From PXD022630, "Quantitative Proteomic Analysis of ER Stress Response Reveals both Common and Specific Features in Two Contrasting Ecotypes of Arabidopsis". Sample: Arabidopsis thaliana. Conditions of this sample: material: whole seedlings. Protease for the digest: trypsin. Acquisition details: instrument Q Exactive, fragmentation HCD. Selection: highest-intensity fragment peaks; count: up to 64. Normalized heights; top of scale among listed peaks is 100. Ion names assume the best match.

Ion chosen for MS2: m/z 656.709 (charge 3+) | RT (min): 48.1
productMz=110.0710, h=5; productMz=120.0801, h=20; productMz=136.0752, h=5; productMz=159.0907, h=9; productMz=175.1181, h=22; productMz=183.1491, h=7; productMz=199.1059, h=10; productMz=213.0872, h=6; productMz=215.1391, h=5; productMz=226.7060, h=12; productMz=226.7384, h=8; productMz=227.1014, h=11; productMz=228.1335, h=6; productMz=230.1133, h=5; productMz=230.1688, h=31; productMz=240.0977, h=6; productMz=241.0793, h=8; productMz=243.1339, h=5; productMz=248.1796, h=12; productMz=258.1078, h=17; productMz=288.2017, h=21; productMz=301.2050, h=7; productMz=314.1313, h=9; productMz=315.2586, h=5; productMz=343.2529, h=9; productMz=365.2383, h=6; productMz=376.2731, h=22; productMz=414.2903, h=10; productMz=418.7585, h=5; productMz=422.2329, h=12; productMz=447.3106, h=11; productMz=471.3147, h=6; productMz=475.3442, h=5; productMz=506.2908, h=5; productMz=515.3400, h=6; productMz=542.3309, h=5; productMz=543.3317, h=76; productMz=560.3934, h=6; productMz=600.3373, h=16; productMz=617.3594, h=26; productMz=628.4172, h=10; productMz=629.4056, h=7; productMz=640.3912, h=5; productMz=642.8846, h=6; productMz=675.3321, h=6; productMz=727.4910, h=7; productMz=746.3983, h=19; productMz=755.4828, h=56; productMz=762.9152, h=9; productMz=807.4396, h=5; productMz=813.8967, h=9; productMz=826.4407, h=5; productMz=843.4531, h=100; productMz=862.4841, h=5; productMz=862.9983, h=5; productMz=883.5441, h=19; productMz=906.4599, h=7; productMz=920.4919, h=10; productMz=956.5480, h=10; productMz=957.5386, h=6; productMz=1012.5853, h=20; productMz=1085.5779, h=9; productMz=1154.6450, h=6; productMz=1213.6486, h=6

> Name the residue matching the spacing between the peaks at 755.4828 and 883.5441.
The gap equals 128.0613 and corresponds to glutamine (Q), which has a residue mass of 128.0586.

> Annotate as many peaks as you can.
175.1181 y(1), 199.1059 internal-PE-CO, 215.1391 internal-LE-CO, 227.1014 internal-PE, 228.1335 internal-VQ, 230.1133 internal-QE-CO, 230.1688 cleaved tag, 240.0977 internal-QE-H2O, 243.1339 internal-LE, 258.1078 internal-QE, 288.2017 y(2), 301.2050 b(1), 314.1313 internal-PES, 414.2903 b(2), 422.2329 y(7)++, 515.3400 a(3), 543.3317 b(3), 600.3373 y(5)-NH3, 617.3594 y(5), 727.4910 a(5), 746.3983 y(6), 755.4828 b(5), 843.4531 y(7), 883.5441 b(6), 956.5480 y(8), 957.5386 y(8) iso1, 1012.5853 b(7), 1085.5779 y(9), 1213.6486 y(10)

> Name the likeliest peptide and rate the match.
(+229.16)-ALELVQELPESIELR
Probability correct: 0.99

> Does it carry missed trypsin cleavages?
None.

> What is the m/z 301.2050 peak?
Peak at m/z 301.2050, assigned b(1): the first residue (A), charge 1+.